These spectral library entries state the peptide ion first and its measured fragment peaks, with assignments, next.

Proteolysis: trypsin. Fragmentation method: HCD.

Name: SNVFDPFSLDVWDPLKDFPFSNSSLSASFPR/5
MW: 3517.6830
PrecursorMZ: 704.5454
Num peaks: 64
245.128 237 y4-NH3++
255.145 432 y2-NH3
256.127 104
263.102 65 int. FD
271.103 76
272.171 284 y2
285.087 142
301.150 391 b3
302.113 109 int. WD
314.149 186 int. PFS-H2O
316.150 201 int. SLD
332.160 208 int. PFS
339.238 107 int. PLK
360.155 78 int. FDP
362.170 82 int. VFD
370.171 64
401.182 86 int. DVW
402.218 53
403.196 113 int. ASFP
419.240 147 y3
420.235 48
429.175 57
436.256 48
447.192 43
448.220 57 b4
454.265 158 int. DPLK
500.209 58
506.272 550 y4
517.237 55
542.262 66
545.231 67 b5-H2O
560.272 195 int. PFSLD
563.243 130 b5
569.291 44
577.309 440 y5
601.336 110 int. PLKDF
646.332 61 y6-H2O
659.344 47
660.296 56 b6
664.340 999 y6
675.298 60
698.388 45 int. PLKDFP
716.360 65
777.425 316 y7
807.354 54
838.472 83
845.464 54
846.451 56 y8-H2O
864.456 208 y8
876.387 55 b8-H2O
894.394 48 b8
915.463 45
933.479 69 y9-H2O
951.487 148 y9
960.452 84
969.460 55
999.495 45
1001.520 75
1047.515 54 y10-H2O
1065.531 72 y10
1116.544 87
1135.556 46
1152.567 112 y11
1396.682 80 y13
Est. probability: 0.99